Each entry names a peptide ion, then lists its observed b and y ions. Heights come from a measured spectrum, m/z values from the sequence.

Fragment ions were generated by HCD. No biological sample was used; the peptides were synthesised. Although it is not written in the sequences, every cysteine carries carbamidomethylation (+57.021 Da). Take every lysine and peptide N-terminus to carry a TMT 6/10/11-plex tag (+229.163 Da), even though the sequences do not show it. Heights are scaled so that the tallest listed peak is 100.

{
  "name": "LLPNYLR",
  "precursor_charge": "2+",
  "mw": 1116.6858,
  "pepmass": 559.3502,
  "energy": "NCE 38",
  "msms": [[175.119, 100, "y1"], [288.203, 7, "y2"], [331.685, 2, "y5(2+)"], [343.254, 74, "b1"], [451.266, 4, "y3"], [456.338, 79, "b2"], [553.391, 1, "b3"], [565.309, 2, "y4"], [662.362, 27, "y5"], [667.434, 38, "b4"], [775.446, 15, "y6"], [830.497, 17, "b5"], [943.581, 6, "b6"]]
}

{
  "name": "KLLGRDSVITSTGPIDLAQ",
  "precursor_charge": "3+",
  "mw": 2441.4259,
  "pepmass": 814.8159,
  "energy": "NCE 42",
  "msms": [[147.076, 100, "y1"], [218.114, 51, "y2"], [294.218, 6, "b1(2+)"], [350.760, 4, "b2(2+)"], [407.302, 4, "b3(2+)"], [435.812, 2, "b4(2+)"], [513.863, 9, "b5(2+)"], [571.377, 52, "b6(2+)"], [587.428, 22, "b1"], [614.893, 20, "b7(2+)"], [664.427, 41, "b8(2+)"], [700.512, 9, "b2"], [720.969, 34, "b9(2+)"], [771.493, 31, "b10(2+)"], [813.596, 6, "b3"], [815.009, 29, "b11(2+)"], [865.532, 18, "b12(2+)"], [894.043, 67, "b13(2+)"], [942.570, 6, "b14(2+)"], [999.112, 6, "b15(2+)"], [1056.625, 30, "b16(2+)"], [1141.746, 3, "b6"], [1228.778, 2, "b7"], [1327.846, 4, "b8"], [1440.930, 2, "b9"]]
}

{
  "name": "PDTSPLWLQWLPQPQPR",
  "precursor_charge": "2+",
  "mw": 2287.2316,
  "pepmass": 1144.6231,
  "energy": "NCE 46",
  "msms": [[175.119, 15, "y1"], [272.172, 40, "y2"], [327.223, 2, "b1"], [400.230, 2, "y3"], [442.250, 100, "b2"], [497.283, 19, "y4"], [543.298, 24, "b3"], [625.342, 2, "y5"], [630.330, 34, "b4"], [722.394, 15, "y6"], [727.382, 8, "b5"], [835.478, 4, "y7"], [840.466, 38, "b6"], [981.515, 1, "y16(2+)"], [1021.558, 3, "y8"], [1026.546, 13, "b7"], [1139.630, 4, "b8"], [1149.616, 2, "y9"], [1262.700, 2, "y10"], [1267.688, 2, "b9"]]
}

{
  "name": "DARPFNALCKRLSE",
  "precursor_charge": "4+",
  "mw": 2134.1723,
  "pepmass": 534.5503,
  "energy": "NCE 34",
  "msms": [[148.060, 4, "y1"], [235.092, 6, "y2"], [286.671, 26, "b3(2+)"], [341.194, 2, "y6(3+)"], [345.197, 61, "b1"], [408.732, 1, "b5(2+)"], [416.234, 5, "b2"], [431.271, 1, "y5(2+)"], [465.753, 7, "b6(2+)"], [501.272, 15, "b7(2+)"], [511.287, 4, "y6(2+)"], [521.955, 5, "y11(3+)"], [544.641, 7, "b10(3+)"], [557.814, 5, "b8(2+)"], [567.829, 6, "y7(2+)"], [572.335, 1, "b3"], [573.989, 1, "y12(3+)"], [597.668, 100, "y13(3+)"], [603.347, 10, "y8(2+)"], [660.369, 56, "y9(2+)"], [733.903, 4, "y10(2+)"], [782.429, 17, "y11(2+)"]]
}